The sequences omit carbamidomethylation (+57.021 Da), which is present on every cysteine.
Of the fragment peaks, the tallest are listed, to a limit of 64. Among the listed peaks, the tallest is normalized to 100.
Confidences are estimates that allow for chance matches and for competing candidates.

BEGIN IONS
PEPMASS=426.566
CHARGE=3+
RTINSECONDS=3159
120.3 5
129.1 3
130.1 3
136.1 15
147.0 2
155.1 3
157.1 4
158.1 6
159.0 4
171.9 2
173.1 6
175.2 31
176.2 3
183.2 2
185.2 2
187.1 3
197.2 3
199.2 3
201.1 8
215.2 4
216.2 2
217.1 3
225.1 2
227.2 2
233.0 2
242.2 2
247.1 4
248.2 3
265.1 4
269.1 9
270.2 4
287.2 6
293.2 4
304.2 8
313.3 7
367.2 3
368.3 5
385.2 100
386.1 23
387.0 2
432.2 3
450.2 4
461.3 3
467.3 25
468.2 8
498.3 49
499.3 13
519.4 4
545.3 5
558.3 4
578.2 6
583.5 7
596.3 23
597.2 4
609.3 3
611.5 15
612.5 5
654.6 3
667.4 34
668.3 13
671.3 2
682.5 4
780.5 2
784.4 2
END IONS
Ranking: {"RIDILAEYER": "99%"}
Elemental formula: C56H92N16O18
Monoisotopic mass: 1276.6776 Da
Protein: Ribose-5-phosphate isomerase B (MSMEI_4566, I7FQK1)
Order taken from the database: R1-D3
Matched peaks: a1+ = 129.1; imm(Y) = 136.1; y1+ = 175.2; a2+ = 242.2; y2+ = 304.2; b3-H2O+ = 367.2; b3-NH3+ = 368.3; b3+ = 385.2; b3+ iso1 = 386.1; y3-NH3+ = 450.2; y3+ = 467.3; y3+ iso1 = 468.2; b4+ = 498.3; b4+ iso1 = 499.3; y4+ = 596.3; y4+ iso1 = 597.2; b5+ = 611.5; b5+ iso1 = 612.5; y5+ = 667.4; y5+ iso1 = 668.3; b6+ = 682.5

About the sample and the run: The sample was prepared from Mycolicibacterium smegmatis. Sample details: material: whole cells; medium: Middlebrook 7H9; time: mid-exponential phase (OD600 0.8); genotype: wild type. Protease used: trypsin. Acquired on Orbitrap Fusion. Low-resolution MS/MS; allow 0.5 m/z on fragment masses.